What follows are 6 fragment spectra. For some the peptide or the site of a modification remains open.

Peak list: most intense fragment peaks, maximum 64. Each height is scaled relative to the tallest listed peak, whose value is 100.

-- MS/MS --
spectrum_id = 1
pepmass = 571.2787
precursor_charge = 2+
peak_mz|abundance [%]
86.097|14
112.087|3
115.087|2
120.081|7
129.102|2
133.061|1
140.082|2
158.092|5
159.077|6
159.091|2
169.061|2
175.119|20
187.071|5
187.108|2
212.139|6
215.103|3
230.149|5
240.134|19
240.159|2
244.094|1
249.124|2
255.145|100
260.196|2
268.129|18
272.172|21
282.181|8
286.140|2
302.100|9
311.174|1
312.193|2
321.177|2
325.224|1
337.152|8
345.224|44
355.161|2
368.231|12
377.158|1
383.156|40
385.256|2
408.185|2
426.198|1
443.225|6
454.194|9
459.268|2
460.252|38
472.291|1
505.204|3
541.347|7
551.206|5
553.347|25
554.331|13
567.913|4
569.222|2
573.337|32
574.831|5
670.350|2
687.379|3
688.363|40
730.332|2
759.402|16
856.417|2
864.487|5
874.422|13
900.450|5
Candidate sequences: not identified

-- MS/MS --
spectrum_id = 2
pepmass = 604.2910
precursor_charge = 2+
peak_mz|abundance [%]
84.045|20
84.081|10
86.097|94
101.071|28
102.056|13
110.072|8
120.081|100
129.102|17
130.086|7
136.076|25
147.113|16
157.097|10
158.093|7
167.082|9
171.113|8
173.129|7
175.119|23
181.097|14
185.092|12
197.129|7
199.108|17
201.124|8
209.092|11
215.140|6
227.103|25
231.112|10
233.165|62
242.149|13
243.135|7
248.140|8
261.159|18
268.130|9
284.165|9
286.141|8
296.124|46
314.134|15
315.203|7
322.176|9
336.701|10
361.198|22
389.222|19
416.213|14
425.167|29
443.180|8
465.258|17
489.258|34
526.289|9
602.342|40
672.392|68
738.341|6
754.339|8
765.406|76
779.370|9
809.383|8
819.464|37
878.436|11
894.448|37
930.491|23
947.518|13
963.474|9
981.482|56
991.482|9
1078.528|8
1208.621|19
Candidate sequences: no reliable match

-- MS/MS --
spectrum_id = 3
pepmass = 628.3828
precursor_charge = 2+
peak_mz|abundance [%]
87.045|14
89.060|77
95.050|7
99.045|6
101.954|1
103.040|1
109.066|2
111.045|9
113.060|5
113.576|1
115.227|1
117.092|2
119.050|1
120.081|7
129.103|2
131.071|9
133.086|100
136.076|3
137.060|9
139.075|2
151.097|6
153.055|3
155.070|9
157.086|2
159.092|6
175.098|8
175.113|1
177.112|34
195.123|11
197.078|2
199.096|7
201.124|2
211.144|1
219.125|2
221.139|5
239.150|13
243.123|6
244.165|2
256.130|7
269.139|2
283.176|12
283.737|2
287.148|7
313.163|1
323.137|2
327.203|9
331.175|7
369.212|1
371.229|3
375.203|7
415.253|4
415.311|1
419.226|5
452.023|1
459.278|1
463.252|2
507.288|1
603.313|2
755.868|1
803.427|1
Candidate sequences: no reliable match

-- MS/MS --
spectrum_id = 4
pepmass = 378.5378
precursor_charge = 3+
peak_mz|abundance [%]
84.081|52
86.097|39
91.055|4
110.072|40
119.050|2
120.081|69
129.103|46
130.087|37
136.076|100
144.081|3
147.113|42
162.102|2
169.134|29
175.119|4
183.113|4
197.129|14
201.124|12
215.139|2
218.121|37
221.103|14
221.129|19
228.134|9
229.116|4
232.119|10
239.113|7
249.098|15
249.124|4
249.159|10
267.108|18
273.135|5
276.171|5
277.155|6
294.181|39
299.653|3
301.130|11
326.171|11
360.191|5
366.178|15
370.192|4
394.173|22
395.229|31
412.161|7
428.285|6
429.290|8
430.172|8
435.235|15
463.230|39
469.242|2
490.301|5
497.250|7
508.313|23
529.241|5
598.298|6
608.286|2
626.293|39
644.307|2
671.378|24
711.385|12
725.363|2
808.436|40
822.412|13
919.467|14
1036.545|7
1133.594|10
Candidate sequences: unknown

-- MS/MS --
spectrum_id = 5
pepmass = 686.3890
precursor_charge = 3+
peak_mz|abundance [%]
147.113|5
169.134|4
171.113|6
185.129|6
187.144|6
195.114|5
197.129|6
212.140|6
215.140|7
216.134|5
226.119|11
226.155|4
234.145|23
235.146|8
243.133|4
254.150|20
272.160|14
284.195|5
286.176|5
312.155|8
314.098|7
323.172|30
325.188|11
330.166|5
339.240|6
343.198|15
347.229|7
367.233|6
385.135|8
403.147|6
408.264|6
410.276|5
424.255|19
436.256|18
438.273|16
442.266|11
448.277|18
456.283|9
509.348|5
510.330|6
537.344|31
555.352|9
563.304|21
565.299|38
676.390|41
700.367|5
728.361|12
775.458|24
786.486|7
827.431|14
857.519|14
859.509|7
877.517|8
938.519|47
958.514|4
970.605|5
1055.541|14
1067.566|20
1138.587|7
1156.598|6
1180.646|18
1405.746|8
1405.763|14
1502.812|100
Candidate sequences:
  LGTIAVPPQLEYVIDTISK (near certain, 99%)
Assigned peaks: 147.113 (y(1)); 169.134 (internal-VP-28); 171.113 (b(2)); 185.129 (internal-IA); 187.144 (internal-TI-28); 195.114 (internal-PP); 197.129 (internal-VP); 215.140 (internal-TI); 216.134 (y(2)-18); 226.119 (internal-PQ); 234.145 (y(2)); 243.133 (internal-LE); 254.150 (b(3)-18); 272.160 (b(3)); 284.195 (internal-IAV); 286.176 (internal-TIA); 312.155 (internal-IDT-18); 323.172 (internal-PPQ); 330.166 (internal-IDT); 343.198 (internal-GTIA); 347.229 (y(3)); 367.233 (b(4)-18); 436.256 (internal-PPQL); 438.273 (b(5)-18); 448.277 (y(4)); 456.283 (b(5)); 537.344 (b(6)-18); 555.352 (b(6)); 563.304 (y(5)); 565.299 (internal-PPQLE); 676.390 (y(6)); 728.361 (internal-PPQLEY); 775.458 (y(7)); 859.509 (b(9)-18); 877.517 (b(9)); 938.519 (y(8)); 1067.566 (y(9)); 1180.646 (y(10)); 1405.763 (y(12)); 1502.812 (y(13))

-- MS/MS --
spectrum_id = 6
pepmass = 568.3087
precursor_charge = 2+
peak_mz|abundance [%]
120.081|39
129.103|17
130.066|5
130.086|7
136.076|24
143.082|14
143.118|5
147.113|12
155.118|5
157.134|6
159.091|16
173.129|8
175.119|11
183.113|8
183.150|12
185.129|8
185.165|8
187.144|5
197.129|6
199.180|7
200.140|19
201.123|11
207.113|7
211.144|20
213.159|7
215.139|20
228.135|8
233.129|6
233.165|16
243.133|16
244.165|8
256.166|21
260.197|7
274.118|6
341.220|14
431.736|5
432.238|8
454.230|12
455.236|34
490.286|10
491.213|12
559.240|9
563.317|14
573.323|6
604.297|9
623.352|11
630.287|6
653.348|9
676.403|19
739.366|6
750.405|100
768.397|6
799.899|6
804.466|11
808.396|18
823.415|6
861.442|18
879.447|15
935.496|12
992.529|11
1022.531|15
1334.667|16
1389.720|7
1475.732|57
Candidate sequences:
  ISMQLSTVTR (very likely, 90%)
Assigned peaks: 173.129 (a(2)); 175.119 (y(1)); 183.113 (b(2)-18); 201.123 (b(2)); 563.317 (y(5)); 676.403 (y(6)); 804.466 (y(7)); 935.496 (y(8)); 1022.531 (y(9))
Likely interfering peptide: AALEPYTELK [z=2] - 143.082 (b(2)); 147.113 (y(1)); 256.166 (b(3)); 260.197 (y(2)); 490.286 (y(4)); 653.348 (y(5)); 750.405 (y(6)); 879.447 (y(7)); 992.529 (y(8))

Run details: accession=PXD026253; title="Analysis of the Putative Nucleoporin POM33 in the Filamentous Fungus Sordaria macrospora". The specimen is from Sordaria macrospora. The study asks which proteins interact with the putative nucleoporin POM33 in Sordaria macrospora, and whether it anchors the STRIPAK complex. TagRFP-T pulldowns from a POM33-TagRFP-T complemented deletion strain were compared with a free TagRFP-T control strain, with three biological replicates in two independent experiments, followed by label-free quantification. The enzyme used for digestion was trypsin. Data were collected on Q Exactive HF. The software merged each recognised isotope cluster into one peak at charge 1.